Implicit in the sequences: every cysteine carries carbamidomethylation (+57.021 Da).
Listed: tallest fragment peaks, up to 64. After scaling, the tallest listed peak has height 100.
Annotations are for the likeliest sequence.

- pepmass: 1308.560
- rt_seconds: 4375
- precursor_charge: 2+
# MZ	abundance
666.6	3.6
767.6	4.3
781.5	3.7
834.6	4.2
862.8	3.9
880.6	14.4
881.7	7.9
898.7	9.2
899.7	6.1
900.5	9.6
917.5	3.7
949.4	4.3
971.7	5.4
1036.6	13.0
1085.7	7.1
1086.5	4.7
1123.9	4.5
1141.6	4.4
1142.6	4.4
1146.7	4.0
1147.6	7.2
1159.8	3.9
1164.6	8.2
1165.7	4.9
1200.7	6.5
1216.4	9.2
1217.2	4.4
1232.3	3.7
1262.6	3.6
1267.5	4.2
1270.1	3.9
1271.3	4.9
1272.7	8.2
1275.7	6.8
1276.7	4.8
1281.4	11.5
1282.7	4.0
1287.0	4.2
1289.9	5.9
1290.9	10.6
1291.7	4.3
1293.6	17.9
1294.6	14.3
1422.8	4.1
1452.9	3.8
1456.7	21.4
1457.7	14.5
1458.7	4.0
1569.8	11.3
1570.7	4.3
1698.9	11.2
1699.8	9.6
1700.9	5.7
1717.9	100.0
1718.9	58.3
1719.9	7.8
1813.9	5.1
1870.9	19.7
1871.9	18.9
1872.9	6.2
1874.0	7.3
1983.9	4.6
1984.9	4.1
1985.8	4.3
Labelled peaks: y7 at 834.6, y8 at 949.4, y9 at 1036.6, y10 at 1164.6, y11 at 1293.6, y12 at 1456.7, y13 at 1569.8, y14 at 1698.9, y15 at 1813.9, y16 at 1870.9, y17 at 1983.9, y20^2 at 1216.4, b8 at 917.5, b10 at 1159.8, y10-NH3 at 1147.6, y11-H2O at 1275.7, y15-H2O^2 at 898.7, b8-NH3 at 900.5, b10-H2O at 1141.6, y10 M+1 at 1165.7, y11 M+1 at 1294.6, y12 M+1 at 1457.7, y13 M+1 at 1570.7, y14 M+1 at 1699.8, y16 M+1 at 1871.9, y17 M+1 at 1984.9
Candidates, best first:
1. SPWNFLGDELYEQSDEEQDSVK via the M+1 peak (0.35)
2. SPWN[Deamidated]FLGDELYEQSDEEQDSVK (0.25)
3. SPWNFLGDELYEQ[Deamidated]SDEEQDSVK (0.20)

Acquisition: Derived from Mus musculus. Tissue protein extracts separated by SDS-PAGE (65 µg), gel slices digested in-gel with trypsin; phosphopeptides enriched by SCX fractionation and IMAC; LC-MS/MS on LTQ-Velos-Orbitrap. Conditions of this sample: run type: fraction series; material: brain; extract: whole proteome, in-gel tryptic digest; fraction: 6. The proteins underwent trypsin digestion. Fragmentation was carried out by CID. Expect fragment mass errors of up to 0.5 m/z.